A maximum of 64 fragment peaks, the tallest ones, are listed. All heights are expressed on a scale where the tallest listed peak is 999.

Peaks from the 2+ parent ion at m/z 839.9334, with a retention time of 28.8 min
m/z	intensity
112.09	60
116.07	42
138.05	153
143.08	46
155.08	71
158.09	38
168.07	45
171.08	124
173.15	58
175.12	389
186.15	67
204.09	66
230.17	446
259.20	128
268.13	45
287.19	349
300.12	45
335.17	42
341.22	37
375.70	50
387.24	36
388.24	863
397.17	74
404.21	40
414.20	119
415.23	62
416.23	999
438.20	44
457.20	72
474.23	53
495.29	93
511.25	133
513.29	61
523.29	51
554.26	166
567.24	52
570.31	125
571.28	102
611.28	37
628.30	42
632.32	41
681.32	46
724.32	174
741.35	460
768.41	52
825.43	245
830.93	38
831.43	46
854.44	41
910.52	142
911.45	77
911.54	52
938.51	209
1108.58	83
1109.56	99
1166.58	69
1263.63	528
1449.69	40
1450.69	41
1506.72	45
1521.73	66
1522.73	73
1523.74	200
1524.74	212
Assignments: {"b2": 416.23, "a2": 388.24, "y13": 1263.63, "y7": 741.35, "cleaved tag": 230.17, "y1": 175.12, "b1": 287.19, "b7": 825.43, "b8": 938.51, "y7-17": 724.32, "y5-17": 554.26, "a8": 910.52, "a1": 259.20, "b4": 570.31, "internal-P[+15.9949]G": 171.08, "y5": 571.28, "y11": 1109.56, "b10": 1108.58, "internal-PP[+15.9949]GE": 397.17, "y4-17": 457.20, "internal-PG": 155.08, "y12": 1166.58, "b3": 513.29, "imm. R-17": 112.09, "y4": 474.23, "b6": 768.41, "internal-P[+15.9949]GPP[+15.9949]GE": 567.24, "internal-PGPTGL": 523.29, "internal-P[+15.9949]G-28": 143.08, "prec-18^2 M+1": 831.43, "internal-P[+15.9949]GE": 300.12, "internal-P[+15.9949]GP": 268.13, "internal-P[+15.9949]GPP[+15.9949]G": 438.20, "y6": 628.30, "y13^2": 632.32, "y8": 854.44, "y1-17": 158.09, "prec-18^2": 830.93, "y6-17": 611.28}
Top hit: [+229.1629]-GEPGPTGLP[+15.9949]GPP[+15.9949]GER
P(correct): 0.75
Observed mass: 1677.852 Da

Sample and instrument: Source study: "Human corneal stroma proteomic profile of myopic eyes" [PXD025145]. The biological source of the sample is Homo sapiens. Cross-sectional case-control study comparing the corneal stroma proteome of eyes with low versus high myopia, using lenticules removed during small incision lenticule extraction surgery. Nine eyes per group were pooled into three mixtures per group, labelled with TMT and analysed together in one multiplex split into fractions; key proteins were validated by PRM. Recorded for this sample: run type: fraction series; material: corneal stroma tissue (surgical lenticule); clinical group: myopia; tmt channels: low myopia (3 pools) and high myopia (3 pools); fraction: fraction 2. Digestion enzyme: trypsin. Peptides were fragmented with HCD and the spectra were recorded on Q Exactive.